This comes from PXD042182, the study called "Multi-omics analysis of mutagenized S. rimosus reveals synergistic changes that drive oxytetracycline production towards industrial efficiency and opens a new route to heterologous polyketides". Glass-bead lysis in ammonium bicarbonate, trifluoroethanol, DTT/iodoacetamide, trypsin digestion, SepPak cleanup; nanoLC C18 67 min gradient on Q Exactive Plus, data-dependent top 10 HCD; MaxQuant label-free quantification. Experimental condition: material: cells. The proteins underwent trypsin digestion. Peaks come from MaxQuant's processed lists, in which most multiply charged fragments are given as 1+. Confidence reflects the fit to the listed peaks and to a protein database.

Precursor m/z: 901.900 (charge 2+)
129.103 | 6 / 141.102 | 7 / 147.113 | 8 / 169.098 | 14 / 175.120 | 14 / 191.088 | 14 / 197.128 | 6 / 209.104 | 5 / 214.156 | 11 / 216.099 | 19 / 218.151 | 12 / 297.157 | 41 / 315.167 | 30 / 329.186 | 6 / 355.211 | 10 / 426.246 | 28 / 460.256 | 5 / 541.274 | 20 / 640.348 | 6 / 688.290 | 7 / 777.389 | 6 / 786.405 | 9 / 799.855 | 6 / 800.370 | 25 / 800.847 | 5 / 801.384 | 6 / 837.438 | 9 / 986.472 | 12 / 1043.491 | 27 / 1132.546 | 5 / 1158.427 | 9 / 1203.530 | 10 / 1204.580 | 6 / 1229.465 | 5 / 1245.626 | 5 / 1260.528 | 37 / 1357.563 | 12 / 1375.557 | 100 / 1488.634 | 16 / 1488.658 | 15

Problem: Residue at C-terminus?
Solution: Residue: lysine (K).

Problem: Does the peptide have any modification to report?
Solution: Yes. On the peptide: deamidation on N5, carbamidomethylation on C7 and carbamidomethylation on C10.

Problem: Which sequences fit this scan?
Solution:
* VSQIN[Deamidated]GC[Carbamidomethyl]GWC[Carbamidomethyl]VDAHAK: confident, 99%

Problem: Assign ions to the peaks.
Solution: 1375.557 is y12; 297.157 is b3-H2O; 1260.528 is y11; 315.167 is b3; 426.246 is y4; 1043.491 is y9; 800.370 is y7; 541.274 is y5; 216.099 is internal SQ; 1488.634 is y13; 169.098 is b2-H2O; 218.151 is y2; 1357.563 is y12-H2O; 355.211 is y3; 147.113 is y1; 688.290 is y12++; 129.103 is y1-H2O; 640.348 is y6; 799.855 is y14-H2O++; 209.104 is internal AH

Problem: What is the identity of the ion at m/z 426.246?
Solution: At m/z 426.246 the ion is y4, which denotes the last 4 residues (AHAK), charge 1+.

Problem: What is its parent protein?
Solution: Alkyl hydroperoxide reductase AhpD (ahpD1, A0ABY3YU00), residues 44 to 59.